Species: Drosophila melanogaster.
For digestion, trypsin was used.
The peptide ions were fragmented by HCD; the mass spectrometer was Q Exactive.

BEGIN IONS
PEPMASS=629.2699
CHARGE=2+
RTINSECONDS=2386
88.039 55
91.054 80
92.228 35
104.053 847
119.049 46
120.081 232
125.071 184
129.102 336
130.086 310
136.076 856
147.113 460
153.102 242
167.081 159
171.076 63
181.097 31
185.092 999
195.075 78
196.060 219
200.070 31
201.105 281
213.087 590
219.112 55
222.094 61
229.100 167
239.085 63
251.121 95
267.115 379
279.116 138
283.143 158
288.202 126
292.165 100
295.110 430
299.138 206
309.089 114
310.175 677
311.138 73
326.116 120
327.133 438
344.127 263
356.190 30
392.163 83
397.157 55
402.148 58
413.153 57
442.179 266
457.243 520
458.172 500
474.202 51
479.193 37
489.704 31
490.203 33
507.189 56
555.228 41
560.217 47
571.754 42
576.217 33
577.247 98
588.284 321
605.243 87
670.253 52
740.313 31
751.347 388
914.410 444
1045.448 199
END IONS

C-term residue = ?
Residue: lysine (K).

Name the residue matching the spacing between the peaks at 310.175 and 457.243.
The spacing comes out at 147.068. That corresponds to phenylalanine (F), residue mass 147.068.

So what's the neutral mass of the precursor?
1256.525 Da, i.e. (m/z − 1.00728) × 2.

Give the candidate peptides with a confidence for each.
DPMYYMFYK, firm, 99%

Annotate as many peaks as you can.
88.039 [a1]; 104.053 [imm. M]; 120.081 [imm. F]; 129.102 [y1-18]; 130.086 [y1-17]; 136.076 [imm. Y]; 147.113 [y1]; 185.092 [a2]; 195.075 [b2-18]; 201.105 [internal-PM-28]; 213.087 [b2]; 229.100 [internal-PM]; 251.121 [internal-MF-28]; 267.115 [internal-MY-28]; 279.116 [internal-MF]; 283.143 [internal-FY-28]; 292.165 [y2-18]; 295.110 [internal-MY]; 299.138 [internal-YY-28]; 310.175 [y2]; 311.138 [internal-FY]; 326.116 [b3-18]; 327.133 [internal-YY]; 344.127 [b3]; 392.163 [internal-PMY]; 442.179 [internal-YMF]; 457.243 [y3]; 458.172 [internal-MYY]; 479.193 [a4]; 507.189 [b4]; 555.228 [internal-PMYY]; 571.754 [y8(2+)]; 588.284 [y4]; 605.243 [internal-YYMF]; 670.253 [b5]; 751.347 [y5]; 914.410 [y6]; 1045.448 [y7]

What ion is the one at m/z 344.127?
Ion: b3. m/z: 344.127. Corresponds to the first 3 residues (DPM), charge 1+.